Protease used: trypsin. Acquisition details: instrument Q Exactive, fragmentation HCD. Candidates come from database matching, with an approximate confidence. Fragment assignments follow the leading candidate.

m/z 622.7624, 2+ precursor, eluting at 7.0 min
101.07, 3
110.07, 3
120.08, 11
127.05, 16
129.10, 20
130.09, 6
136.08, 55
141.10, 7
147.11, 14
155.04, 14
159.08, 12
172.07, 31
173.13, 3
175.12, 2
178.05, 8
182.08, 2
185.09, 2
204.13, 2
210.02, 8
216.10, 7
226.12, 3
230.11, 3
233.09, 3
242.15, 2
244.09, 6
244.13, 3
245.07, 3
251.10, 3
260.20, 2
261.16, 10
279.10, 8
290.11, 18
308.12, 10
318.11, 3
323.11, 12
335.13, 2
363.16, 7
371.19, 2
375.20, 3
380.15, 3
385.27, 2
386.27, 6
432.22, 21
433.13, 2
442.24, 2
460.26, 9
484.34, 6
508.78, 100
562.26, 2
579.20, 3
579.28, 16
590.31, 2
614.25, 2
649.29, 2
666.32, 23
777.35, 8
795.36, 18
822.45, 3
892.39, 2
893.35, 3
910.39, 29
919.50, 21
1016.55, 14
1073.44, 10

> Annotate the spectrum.
120.08 -> imm F, 129.10 -> y1-H2O, 130.09 -> y1-NH3, 136.08 -> imm Y, 147.11 -> y1, 155.04 -> b2-NH3, 172.07 -> b2, 244.13 -> y2-NH3, 245.07 -> int DE, 251.10 -> int YD-CO, 261.16 -> y2, 279.10 -> int YD, 318.11 -> b3-NH3, 335.13 -> b3, 375.20 -> y3, 432.22 -> y4, 433.13 -> b4-NH3, 562.26 -> y5-NH3, 579.20 -> b5, 579.28 -> y5, 649.29 -> y6-NH3, 666.32 -> y6, 777.35 -> y7-H2O, 795.36 -> y7, 910.39 -> y8

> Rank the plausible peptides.
GNYDESFGNNK
Posterior probability: 99%
Next best: -

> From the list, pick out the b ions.
b2, b3 and b5.

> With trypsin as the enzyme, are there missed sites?
Missed sites: 0.